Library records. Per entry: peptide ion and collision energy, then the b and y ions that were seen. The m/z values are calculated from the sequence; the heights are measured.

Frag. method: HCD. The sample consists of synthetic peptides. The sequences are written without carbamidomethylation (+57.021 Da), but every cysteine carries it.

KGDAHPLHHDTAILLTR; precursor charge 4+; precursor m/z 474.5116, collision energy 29
175.12: 35 y1, 251.67: 9 y4(2+), 276.17: 26 y2, 370.18: 16 b10(3+), 389.25: 69 y3, 403.86: 19 b11(3+),
427.54: 15 b12(3+), 465.24: 11 b13(3+), 497.25: 11 b9(2+), 502.33: 100 y4, 509.25: 19 b5, 520.30: 5 y9(2+),
554.77: 12 b10(2+), 589.65: 28 y16(3+), 605.29: 11 b11(2+), 615.42: 30 y5, 640.81: 51 b12(2+), 686.46: 16 y6,
693.90: 19 y12(2+), 697.35: 26 b13(2+), 787.50: 12 y7

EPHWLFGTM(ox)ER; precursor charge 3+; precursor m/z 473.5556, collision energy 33
175.12: 17 y1, 276.63: 6 y4(2+), 304.16: 21 y2, 364.16: 9 b3, 378.67: 4 y6(2+), 451.20: 36 y3,
528.25: 15 y8(2+), 550.24: 11 b4, 552.24: 23 y4, 609.27: 100 y5, 645.31: 93 y10(2+), 663.32: 11 b5,
756.33: 19 y6, 810.39: 1 b6, 869.42: 2 y7

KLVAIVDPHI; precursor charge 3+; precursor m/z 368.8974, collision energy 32
132.10: 3 y1, 183.61: 1 y3(2+), 241.12: 1 y4(2+), 242.19: 5 b2, 269.16: 72 y2, 290.66: 1 y5(2+),
341.25: 12 b3, 366.21: 100 y3, 412.29: 65 b4, 481.24: 10 y4, 525.38: 28 b5, 580.31: 8 y5,
624.44: 1 b6, 693.39: 1 y6

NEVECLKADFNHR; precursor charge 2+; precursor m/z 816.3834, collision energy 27
175.12: 15 y1, 244.09: 59 b2, 343.16: 19 b3, 573.29: 68 y4, 632.23: 12 b5, 645.31: 38 y10(2+),
688.32: 35 y5, 694.84: 75 y11(2+), 745.32: 11 b6, 759.35: 100 y6, 759.36: 100 y12(2+), 887.45: 50 y7,
1000.53: 11 y8, 1059.48: 34 b9, 1160.56: 17 y9, 1289.61: 35 y10

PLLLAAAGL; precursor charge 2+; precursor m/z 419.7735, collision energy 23
132.10: 64 y1, 189.12: 100 y2, 260.16: 16 y3, 324.23: 13 b3, 437.31: 11 b4, 508.35: 22 b5,
579.39: 53 b6, 650.42: 18 b7, 707.45: 38 b8

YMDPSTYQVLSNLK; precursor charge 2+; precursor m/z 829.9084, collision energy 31
147.11: 59 y1, 260.20: 26 y2, 295.11: 38 b2, 374.24: 17 y3, 410.14: 40 b3, 461.27: 64 y4,
574.36: 52 y5, 625.34: 77 y11(2+), 673.42: 33 y6, 801.48: 29 y7, 964.55: 34 y8, 1065.59: 30 y9,
1152.63: 36 y10, 1249.68: 100 y11, 1364.71: 60 y12

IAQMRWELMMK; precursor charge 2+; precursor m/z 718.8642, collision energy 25
147.11: 54 y1, 185.13: 6 b2, 278.15: 70 y2, 313.19: 9 b3, 409.19: 32 y3, 458.23: 10 b7(2+),
514.77: 22 b8(2+), 522.28: 29 y4, 580.29: 16 b9(2+), 600.33: 5 b5, 626.80: 14 y9(2+), 662.32: 23 y10(2+),
837.40: 7 y6, 915.45: 51 b7, 1028.53: 54 b8, 1124.54: 9 y8, 1159.58: 100 b9, 1252.60: 10 y9,
1290.62: 59 b10

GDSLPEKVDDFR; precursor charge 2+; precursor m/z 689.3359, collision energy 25
173.06: 1 b2, 175.12: 3 y1, 260.09: 22 b3, 322.19: 100 y2, 373.17: 5 b4, 390.21: 1 y6(2+),
437.21: 8 y3, 454.73: 1 y7(2+), 470.22: 1 b5, 471.23: 1 b9(2+), 503.25: 70 y8(2+), 552.24: 5 y4,
559.80: 7 y9(2+), 599.27: 1 b6, 603.31: 43 y10(2+), 651.31: 9 y5, 660.83: 1 y11(2+), 727.36: 1 b7,
779.40: 7 y6, 826.43: 3 b8, 908.45: 5 y7, 941.46: 5 b9, 1005.50: 67 y8, 1056.48: 51 b10,
1118.58: 1 y9, 1203.55: 1 b11, 1205.62: 1 y10

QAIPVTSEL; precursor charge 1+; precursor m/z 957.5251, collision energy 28
200.10: 6 b2, 261.14: 2 y2, 313.19: 17 b3, 410.24: 2 b4, 449.22: 7 y4, 509.31: 5 b5,
610.36: 3 b6, 645.35: 100 y6, 697.39: 3 b7, 758.43: 7 y7, 826.43: 6 b8

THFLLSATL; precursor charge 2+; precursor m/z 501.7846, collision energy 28
132.10: 84 y1, 233.15: 100 y2, 239.11: 55 b2, 304.19: 3 y3, 350.19: 5 b6(2+), 385.71: 5 b7(2+),
386.18: 40 b3, 391.22: 1 y4, 436.24: 16 b8(2+), 499.27: 51 b4, 612.35: 64 b5, 699.38: 38 b6,
770.42: 54 b7, 871.47: 35 b8

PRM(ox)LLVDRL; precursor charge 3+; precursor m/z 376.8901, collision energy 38
127.58: 4 b2(2+), 132.10: 23 y1, 201.10: 31 b3(2+), 254.16: 96 b2, 257.64: 4 b4(2+), 288.20: 49 y2,
401.20: 47 b3, 403.23: 34 y3, 502.30: 100 y4, 514.28: 23 b4, 615.38: 18 y5, 627.36: 3 b5

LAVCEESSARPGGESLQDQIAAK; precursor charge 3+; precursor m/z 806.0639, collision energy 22
147.11: 3 y1, 185.13: 56 b2, 218.15: 3 y2, 284.20: 29 b3, 289.19: 6 y3, 444.23: 13 b4,
530.33: 5 y5, 552.26: 24 b10(2+), 573.27: 8 b5, 600.79: 2 b11(2+), 645.36: 2 y6, 657.34: 22 y13(2+),
702.31: 10 b6, 722.33: 2 b14(2+), 735.39: 16 y14(2+), 765.85: 3 b15(2+), 770.91: 19 y15(2+), 773.42: 5 y7,
789.34: 6 b7, 814.42: 27 y16(2+), 857.94: 52 y17(2+), 876.38: 2 b8, 922.46: 56 y18(2+), 947.41: 3 b9,
973.53: 2 y9, 986.98: 66 y19(2+), 1007.96: 3 b19(2+), 1064.50: 2 b20(2+), 1067.00: 100 y20(2+), 1103.52: 9 b10,
1116.53: 35 y21(2+), 1135.54: 2 b22(2+), 1152.05: 10 y22(2+), 1313.67: 12 y13